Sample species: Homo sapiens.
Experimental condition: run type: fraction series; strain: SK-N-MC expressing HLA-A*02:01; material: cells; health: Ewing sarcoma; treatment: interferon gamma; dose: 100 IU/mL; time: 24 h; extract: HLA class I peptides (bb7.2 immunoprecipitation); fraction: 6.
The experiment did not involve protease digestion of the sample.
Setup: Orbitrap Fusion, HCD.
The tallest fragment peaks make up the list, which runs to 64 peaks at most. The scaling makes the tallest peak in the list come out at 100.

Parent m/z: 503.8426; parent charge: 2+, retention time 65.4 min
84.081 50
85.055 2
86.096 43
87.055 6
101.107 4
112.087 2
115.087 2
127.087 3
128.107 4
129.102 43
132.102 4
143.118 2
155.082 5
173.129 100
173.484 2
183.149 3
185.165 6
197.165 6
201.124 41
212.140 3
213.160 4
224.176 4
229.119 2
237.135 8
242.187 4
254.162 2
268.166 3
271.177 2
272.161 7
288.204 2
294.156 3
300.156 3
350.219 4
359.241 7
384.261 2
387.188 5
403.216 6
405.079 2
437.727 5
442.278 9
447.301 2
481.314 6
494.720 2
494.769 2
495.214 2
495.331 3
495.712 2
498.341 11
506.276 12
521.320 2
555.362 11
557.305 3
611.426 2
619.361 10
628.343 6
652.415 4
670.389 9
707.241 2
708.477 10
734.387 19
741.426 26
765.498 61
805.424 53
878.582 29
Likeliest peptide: KLGPLPRIL (favoured) / KLGPLPRLL (outside chance)
The sequence fits with Ile and with Leu.
Observed mass: 1005.671 Da
Assignments (top candidate): [(132.102, "y(1)"), (498.341, "y(4)"), (611.426, "y(5)"), (708.477, "y(6)"), (765.498, "y(7)"), (878.582, "y(8)"), (242.187, "b(2)"), (384.261, "y(3)-NH3"), (481.314, "y(4)-NH3"), (224.176, "b(2)-H2O"), (101.107, "a(1)"), (495.331, "parent-NH3^2+"), (268.166, "int. LGP"), (84.081, "immonium K-NH3"), (86.096, "immonium L/I"), (112.087, "immonium R-NH3")]